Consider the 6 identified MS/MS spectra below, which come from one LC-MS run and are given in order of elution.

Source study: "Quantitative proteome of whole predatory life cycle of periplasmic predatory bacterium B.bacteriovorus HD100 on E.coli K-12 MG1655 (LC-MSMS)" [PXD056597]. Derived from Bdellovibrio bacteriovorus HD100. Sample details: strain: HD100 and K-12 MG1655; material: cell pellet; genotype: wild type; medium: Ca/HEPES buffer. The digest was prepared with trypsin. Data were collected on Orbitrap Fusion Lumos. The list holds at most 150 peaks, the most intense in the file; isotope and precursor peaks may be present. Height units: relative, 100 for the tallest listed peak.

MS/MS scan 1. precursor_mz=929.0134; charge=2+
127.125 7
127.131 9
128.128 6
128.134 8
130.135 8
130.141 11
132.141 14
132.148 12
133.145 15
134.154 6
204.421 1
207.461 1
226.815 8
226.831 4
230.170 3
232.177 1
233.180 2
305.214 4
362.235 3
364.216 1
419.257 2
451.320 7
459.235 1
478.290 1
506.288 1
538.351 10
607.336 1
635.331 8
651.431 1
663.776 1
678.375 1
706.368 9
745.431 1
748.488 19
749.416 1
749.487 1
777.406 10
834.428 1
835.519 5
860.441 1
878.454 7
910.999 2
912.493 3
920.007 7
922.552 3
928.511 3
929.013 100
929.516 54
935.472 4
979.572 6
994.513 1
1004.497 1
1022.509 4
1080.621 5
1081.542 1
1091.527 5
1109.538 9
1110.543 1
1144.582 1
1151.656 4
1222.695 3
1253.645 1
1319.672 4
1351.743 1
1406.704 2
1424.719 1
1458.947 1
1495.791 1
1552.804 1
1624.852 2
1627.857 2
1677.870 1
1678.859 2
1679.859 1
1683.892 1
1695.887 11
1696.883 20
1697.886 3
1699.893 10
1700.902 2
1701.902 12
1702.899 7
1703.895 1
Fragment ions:
451.320: y1 +K[+304.2071]
538.351: y2 +S
651.431: y3 +L
748.488: y4 +P
835.519: y5 +S
922.552: y6 +S
979.572: y7 +G
1080.621: y8 +T
1151.656: y9 +A
1222.695: y10 +A
1351.743: y11 +E
1495.791: y13 +GS
362.235: b1 +[+304.2071]-G
419.257: b2 +G
506.288: b3 +S
635.331: b4 +E
706.368: b5 +A
777.406: b6 +A
878.454: b7 +T
935.472: b8 +G
1022.509: b9 +S
1109.538: b10 +S
1319.672: b12 +PL
1406.704: b13 +S
860.441: b7-H2O
1004.497: b9-H2O
1091.527: b10-H2O
478.290: a3
607.336: a4
678.375: a5
994.513: a9
1081.542: a10
920.007: parent-H2O^2
929.013: parent^2
305.214: intact tag
127.125: reporter ion
127.131: reporter ion
128.128: reporter ion
128.134: reporter ion
130.135: reporter ion
130.141: reporter ion
132.141: reporter ion
132.148: reporter ion
133.145: reporter ion
134.154: reporter ion
749.487: y4+i
929.516: parent^2+i
1110.543: b10+i
Sequence: [+304.2071]-GGSEAATGSSPLSK[+304.2071]
Chance of being right: 99%
Runners-up: none close
Monoisotopic mass: 1856.0137 Da | Observed mass: 1856.012 Da | Stretches of unproven order: none

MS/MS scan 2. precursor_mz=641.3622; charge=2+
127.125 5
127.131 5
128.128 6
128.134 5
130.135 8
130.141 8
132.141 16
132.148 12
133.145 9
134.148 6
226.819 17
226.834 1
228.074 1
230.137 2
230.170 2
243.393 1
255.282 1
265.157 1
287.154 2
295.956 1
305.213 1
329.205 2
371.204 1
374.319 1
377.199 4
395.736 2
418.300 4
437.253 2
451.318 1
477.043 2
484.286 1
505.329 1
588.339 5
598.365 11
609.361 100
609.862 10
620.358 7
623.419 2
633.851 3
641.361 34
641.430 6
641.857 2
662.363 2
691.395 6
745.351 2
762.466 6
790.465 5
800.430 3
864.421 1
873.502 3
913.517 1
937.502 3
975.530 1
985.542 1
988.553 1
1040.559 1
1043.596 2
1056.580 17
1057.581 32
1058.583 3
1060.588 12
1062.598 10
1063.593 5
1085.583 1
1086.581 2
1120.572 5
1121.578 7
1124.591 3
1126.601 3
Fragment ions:
662.363: y6
864.421: y8 +SD
418.300: b1 +[+304.2071]-L
505.329: b2 +S
620.358: b3 +D
691.395: b4 +A
790.465: b5 +V
937.502: b6 +M[+15.9949]
598.365: y6-CH4SO
800.430: y8-CH4SO
873.502: b6-CH4SO
762.466: a5
609.361: parent-CH4SO^2
641.361: parent^2
305.213: intact tag
127.125: reporter ion
127.131: reporter ion
128.128: reporter ion
128.134: reporter ion
130.135: reporter ion
130.141: reporter ion
132.141: reporter ion
132.148: reporter ion
133.145: reporter ion
134.148: reporter ion
609.862: parent-CH4SO^2+i
641.857: parent^2+i
Sequence: [+304.2071]-LSDAVM[+15.9949]VAR
Chance of being right: 90%
Runners-up: none close
Monoisotopic mass: 1280.7083 Da | Observed mass: 1280.710 Da | Stretches of unproven order: V7-R9

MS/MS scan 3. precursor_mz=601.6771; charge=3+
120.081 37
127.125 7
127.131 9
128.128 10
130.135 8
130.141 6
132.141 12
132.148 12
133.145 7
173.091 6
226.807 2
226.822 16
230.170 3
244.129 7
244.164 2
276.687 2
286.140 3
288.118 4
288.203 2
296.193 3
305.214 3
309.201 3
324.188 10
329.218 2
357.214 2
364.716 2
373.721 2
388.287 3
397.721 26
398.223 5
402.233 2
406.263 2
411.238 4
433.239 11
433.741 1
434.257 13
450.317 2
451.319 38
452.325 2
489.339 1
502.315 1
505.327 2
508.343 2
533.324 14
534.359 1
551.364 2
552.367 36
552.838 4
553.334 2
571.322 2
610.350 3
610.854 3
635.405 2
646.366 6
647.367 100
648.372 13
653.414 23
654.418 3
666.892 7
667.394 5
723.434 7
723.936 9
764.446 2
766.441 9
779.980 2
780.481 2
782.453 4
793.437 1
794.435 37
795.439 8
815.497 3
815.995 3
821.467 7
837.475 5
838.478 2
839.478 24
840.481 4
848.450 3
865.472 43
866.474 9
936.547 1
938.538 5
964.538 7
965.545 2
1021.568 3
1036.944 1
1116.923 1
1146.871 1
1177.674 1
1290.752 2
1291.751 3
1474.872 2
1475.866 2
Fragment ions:
451.319: y1 +K[+304.2071]
552.367: y2 +T
276.687: y2^2
653.414: y3 +T
782.453: y4 +E
839.478: y5 +G
938.538: y6 +V
434.257: b1 +[+304.2071]-E
533.324: b2 +V
647.367: b3 +N
794.435: b4 +F
865.472: b5 +A
964.538: b6 +V
1021.568: b7 +G
534.359: y2-H2O
635.405: y3-H2O
764.446: y4-H2O
821.467: y5-H2O
411.238: y5-H2O^2
848.450: b5-NH3
406.263: a1
505.327: a2
766.441: a4
837.475: a5
936.547: a6
286.140: VGE internal
288.118: GET internal
120.081: imm F
305.214: intact tag
127.125: reporter ion
127.131: reporter ion
128.128: reporter ion
130.135: reporter ion
130.141: reporter ion
132.141: reporter ion
132.148: reporter ion
133.145: reporter ion
452.325: y1+i
648.372: b3+i
654.418: y3+i
795.439: b4+i
838.478: a5+i
840.481: y5+i
866.474: b5+i
965.545: b6+i
Sequence: [+304.2071]-EVNFAVGETTK[+304.2071]
Chance of being right: 99%
Runners-up: none close
Monoisotopic mass: 1802.0071 Da | Observed mass: 1802.009 Da | Stretches of unproven order: none

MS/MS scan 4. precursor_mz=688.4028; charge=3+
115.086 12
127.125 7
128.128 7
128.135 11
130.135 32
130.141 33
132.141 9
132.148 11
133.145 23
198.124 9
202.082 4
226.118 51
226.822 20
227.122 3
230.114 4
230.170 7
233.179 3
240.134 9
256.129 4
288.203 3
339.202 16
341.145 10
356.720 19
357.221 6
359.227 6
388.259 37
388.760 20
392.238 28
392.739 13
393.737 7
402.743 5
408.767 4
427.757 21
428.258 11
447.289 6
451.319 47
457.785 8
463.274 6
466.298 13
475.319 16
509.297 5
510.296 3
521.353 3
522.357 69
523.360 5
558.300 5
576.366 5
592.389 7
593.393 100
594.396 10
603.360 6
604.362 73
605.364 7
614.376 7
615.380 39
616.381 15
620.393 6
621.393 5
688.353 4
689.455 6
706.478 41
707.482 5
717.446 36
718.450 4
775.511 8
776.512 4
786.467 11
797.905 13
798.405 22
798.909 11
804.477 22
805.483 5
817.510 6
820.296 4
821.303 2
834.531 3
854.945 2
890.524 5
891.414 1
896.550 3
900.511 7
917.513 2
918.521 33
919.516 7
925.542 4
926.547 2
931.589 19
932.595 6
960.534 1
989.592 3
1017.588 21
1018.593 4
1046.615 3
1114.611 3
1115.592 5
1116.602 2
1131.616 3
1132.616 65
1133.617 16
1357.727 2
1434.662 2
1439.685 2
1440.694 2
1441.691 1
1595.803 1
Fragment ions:
451.319: y1 +K[+304.2071]
522.357: y2 +A
593.393: y3 +A
706.478: y4 +I
834.531: y5 +Q
931.589: y6 +P
466.298: y6^2
1046.615: y7 +D
475.319: b2 +[+304.2071]-GL
604.362: b3 +E
717.446: b4 +I
804.477: b5 +S
918.521: b6 +N
1017.588: b7 +V
1132.616: b8 +D
1357.727: b10 +PQ
817.510: y5-NH3
457.785: y6-NH3^2
786.467: b5-H2O
900.511: b6-H2O
1114.611: b8-H2O
1115.592: b8-NH3
576.366: a3
689.455: a4
890.524: a6
989.592: a7
198.124: PQ-CO internal
202.082: SN internal
226.118: PQ internal
339.202: PQI internal
341.145: DPQ internal
127.125: reporter ion
128.128: reporter ion
128.135: reporter ion
130.135: reporter ion
130.141: reporter ion
132.141: reporter ion
132.148: reporter ion
133.145: reporter ion
227.122: PQ internal+i
523.360: y2+i
594.396: y3+i
605.364: b3+i
707.482: y4+i
718.450: b4+i
805.483: b5+i
919.516: b6+i
932.595: y6+i
1018.593: b7+i
1116.602: b8-NH3+i
1133.617: b8+i
Sequence: [+304.2071]-GLEISNVDPQIAAK[+304.2071]
Chance of being right: 99%
Runners-up: none close
Monoisotopic mass: 2062.1920 Da | Observed mass: 2062.187 Da | Stretches of unproven order: G1-L2

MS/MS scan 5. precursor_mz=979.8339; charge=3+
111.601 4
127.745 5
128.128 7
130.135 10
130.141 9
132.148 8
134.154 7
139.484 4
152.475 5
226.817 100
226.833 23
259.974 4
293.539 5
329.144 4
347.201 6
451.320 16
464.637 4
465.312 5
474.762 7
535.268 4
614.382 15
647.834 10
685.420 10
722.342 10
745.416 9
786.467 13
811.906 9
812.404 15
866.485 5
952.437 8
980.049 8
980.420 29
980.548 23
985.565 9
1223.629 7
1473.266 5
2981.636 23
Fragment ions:
451.320: y1 +K[+304.2071]
614.382: y2 +Y
685.420: y3 +A
786.467: y4 +T
985.565: y6 +AQ
1223.629: b8
329.144: EQA internal
128.128: reporter ion
130.135: reporter ion
130.141: reporter ion
132.148: reporter ion
134.154: reporter ion
Sequence: [+304.2071]-IQM[+15.9949]ATTEQAEQAMQAAQTAYK[+304.2071]
Chance of being right: 90%
Runners-up: none close
Monoisotopic mass: 2936.4869 Da | Observed mass: 2936.480 Da | Stretches of unproven order: I1-Q8, A9-A15, A16-Q17

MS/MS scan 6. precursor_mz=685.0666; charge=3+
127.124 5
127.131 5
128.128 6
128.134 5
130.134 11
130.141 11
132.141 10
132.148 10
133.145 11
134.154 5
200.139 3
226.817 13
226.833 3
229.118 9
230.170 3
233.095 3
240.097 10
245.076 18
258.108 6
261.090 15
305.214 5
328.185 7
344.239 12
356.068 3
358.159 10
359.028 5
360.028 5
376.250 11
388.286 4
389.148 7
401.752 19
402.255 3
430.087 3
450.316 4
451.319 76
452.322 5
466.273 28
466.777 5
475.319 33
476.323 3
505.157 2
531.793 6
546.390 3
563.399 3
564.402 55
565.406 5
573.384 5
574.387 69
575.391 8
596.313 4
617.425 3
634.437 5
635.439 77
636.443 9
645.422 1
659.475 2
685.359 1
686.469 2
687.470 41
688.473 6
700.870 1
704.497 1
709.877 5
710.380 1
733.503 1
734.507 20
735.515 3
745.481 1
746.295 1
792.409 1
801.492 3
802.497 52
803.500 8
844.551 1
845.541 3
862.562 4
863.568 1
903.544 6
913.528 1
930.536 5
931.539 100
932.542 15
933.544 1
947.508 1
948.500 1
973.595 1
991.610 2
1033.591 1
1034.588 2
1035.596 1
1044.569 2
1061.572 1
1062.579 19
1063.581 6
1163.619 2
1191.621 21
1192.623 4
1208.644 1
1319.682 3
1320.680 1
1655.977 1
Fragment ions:
451.319: y1 +K[+304.2071]
564.402: y2 +L
635.439: y3 +A
734.507: y4 +V
862.562: y5 +Q
991.610: y6 +E
376.250: b1 +[+304.2071]-A
475.319: b2 +V
574.387: b3 +V
687.470: b4 +L
802.497: b5 +D
931.539: b6 +E
1062.579: b7 +M
1191.621: b8 +E
1319.682: b9 +Q
617.425: y3-H2O
845.541: y5-NH3
973.595: y6-H2O
913.528: b6-H2O
1044.569: b7-H2O
546.390: a3
659.475: a4
903.544: a6
1034.588: a7
1163.619: a8
229.118: LD internal
233.095: EM-CO internal
240.097: EQ-H2O internal
245.076: DE internal
258.108: EQ internal
261.090: EM internal
328.185: VLD internal
358.159: LDE internal
389.148: MEQ internal
505.157: DEME internal
305.214: intact tag
127.124: reporter ion
127.131: reporter ion
128.128: reporter ion
128.134: reporter ion
130.134: reporter ion
130.141: reporter ion
132.141: reporter ion
132.148: reporter ion
133.145: reporter ion
134.154: reporter ion
452.322: y1+i
476.323: b2+i
565.406: y2+i
575.391: b3+i
636.443: y3+i
688.473: b4+i
735.515: y4+i
803.500: b5+i
863.568: y5+i
932.542: b6+i
933.544: b6+2i
1035.596: a7+i
1063.581: b7+i
1192.623: b8+i
1320.680: b9+i
Sequence: [+304.2071]-AVVLDEMEQVALK[+304.2071]
Chance of being right: 99%
Runners-up: none close
Monoisotopic mass: 2052.1786 Da | Observed mass: 2052.178 Da | Stretches of unproven order: none